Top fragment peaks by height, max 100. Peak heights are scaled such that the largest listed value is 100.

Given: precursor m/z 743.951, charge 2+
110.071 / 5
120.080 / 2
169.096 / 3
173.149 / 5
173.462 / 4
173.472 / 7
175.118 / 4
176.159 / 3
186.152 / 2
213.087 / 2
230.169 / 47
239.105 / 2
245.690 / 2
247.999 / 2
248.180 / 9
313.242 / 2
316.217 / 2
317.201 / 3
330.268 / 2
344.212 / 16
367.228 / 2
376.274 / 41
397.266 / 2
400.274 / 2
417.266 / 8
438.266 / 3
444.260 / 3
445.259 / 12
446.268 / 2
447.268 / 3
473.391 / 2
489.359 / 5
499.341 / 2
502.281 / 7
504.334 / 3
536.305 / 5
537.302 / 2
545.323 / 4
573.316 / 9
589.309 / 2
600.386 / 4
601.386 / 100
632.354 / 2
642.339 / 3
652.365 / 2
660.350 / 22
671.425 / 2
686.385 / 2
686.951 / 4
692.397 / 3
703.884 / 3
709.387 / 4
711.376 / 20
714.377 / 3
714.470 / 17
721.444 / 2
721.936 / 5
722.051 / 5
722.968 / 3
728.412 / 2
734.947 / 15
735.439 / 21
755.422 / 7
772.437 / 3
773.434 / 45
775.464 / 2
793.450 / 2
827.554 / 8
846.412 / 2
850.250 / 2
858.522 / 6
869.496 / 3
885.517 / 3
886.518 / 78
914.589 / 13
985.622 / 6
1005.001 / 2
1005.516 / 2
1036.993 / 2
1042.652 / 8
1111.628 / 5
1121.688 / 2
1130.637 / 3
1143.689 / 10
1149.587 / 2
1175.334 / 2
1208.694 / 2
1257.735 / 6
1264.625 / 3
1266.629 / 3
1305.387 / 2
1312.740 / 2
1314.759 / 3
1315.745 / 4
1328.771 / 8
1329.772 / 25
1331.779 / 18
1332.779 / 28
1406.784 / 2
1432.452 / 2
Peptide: [TMT6plex]-NTGASLLPQK[TMT6plex]
Confidence in the match: confident, 99%
Not ruled out: none
PTMs: a TMT 6/10/11-plex tag on the N-terminus and a TMT 6/10/11-plex tag on K10 | Chemical formula: C60[13C]8H117N15[15N]2O19 | Explained intensity: 64% | Bond coverage: 9 of 9 | From protein: Actin cytoskeleton-regulatory complex protein PAN1 (CTHT_0023240, G0S4R3) | Protein positions: 546-555 | Species: Chaetomium thermophilum | Precursor neutral mass: 1485.887 Da | Residues whose order the peaks leave open: none
Labelled peaks:
230.17,cleaved tag
316.22,a1
344.21,b1
376.27,y1
417.27,a2
445.26,b2
502.28,b3
504.33,y2
545.32,a4
573.32,b4
601.39,y3
632.35,a5
642.34,b5-18
660.35,b5
714.47,y4
734.95,prec-18(2+)
735.44,prec-17(2+)
755.42,b6-18
773.43,b6
827.55,y5
858.52,a7
869.50,b7-17
886.52,b7
914.59,y6
985.62,y7
1042.65,y8
1111.63,b9
1143.69,y9

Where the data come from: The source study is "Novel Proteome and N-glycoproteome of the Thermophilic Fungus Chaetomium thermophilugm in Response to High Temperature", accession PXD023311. In terms of species, the sample is from Thermochaetoides thermophila. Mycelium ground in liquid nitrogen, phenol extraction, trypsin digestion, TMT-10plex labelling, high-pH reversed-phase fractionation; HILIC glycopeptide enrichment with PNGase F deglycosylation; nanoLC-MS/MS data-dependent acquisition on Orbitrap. The sample: strain: CGMCC 3.17990; material: mycelium; medium: CCM medium; time: 3 days growth; temperature: 30, 50 and 55 °C mixed in one TMT set; fraction: 2. Proteolysis: trypsin. Instrument: Q Exactive Plus; fragmentation: HCD.